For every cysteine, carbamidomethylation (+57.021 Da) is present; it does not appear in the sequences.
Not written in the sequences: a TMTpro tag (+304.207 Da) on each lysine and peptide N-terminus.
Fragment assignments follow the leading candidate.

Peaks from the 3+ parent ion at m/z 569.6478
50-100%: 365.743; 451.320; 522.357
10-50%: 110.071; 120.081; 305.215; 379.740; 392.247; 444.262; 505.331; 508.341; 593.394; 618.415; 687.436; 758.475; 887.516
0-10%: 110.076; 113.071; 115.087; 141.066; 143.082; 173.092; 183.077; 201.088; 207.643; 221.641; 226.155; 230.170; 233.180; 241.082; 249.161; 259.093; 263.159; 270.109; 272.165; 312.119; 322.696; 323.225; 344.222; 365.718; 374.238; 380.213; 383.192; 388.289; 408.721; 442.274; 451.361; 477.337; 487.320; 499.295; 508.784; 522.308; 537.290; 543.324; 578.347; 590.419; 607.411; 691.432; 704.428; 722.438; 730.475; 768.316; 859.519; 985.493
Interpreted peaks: y1 +K = 451.320 | y2 +A = 522.357 | y3 +A = 593.394 | y4 +E = 722.438 | b1 +S = 392.247 | b2 +L = 505.331 | b3 +L = 618.415 | b6 +S(ph)AE = 985.493 | y4-H2O = 704.428 | b2-H2O = 487.320 | b4-H3PO4 = 687.436 | b5-H3PO4 = 758.475 | b6-H3PO4 = 887.516 | a2 = 477.337 | a3 = 590.419 | int AA-CO = 115.087 | int AA = 143.082 | int AE-CO = 173.092 | int AE-H2O = 183.077 | int AE = 201.088 | int EE-H2O = 241.082 | int EE = 259.093 | whole tag = 305.215
Peptide: SLLS(ph)AEEAAK, probability 0.99
Modified residues: phosphorylation on S4
Chemical formula: C59[13C]14H126N13[15N]4O26P
Cleavages seen: 7 of 9
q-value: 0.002
Protein: Staphylococcal nuclease domain-containing protein 1 (SND1, Q7KZF4)
Location: 642-651
Taxon: Homo sapiens
Stretches of unproven order: S4-E6

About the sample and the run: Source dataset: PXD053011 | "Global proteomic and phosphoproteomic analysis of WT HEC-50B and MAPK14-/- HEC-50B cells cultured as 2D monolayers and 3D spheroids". In terms of species, the sample is from Homo sapiens. Conditions of this sample: strain: HEC-50B; material: cells; time: 12 days culture; extract: phosphopeptides (Fe-NTA enrichment); mixed conditions: wild type and MAPK14 knockout, 2D monolayer and 3D spheroid; fraction: 3. Proteins were subjected to digestion with trypsin. The instrument was Orbitrap Exploris 480, and the fragmentation method was HCD.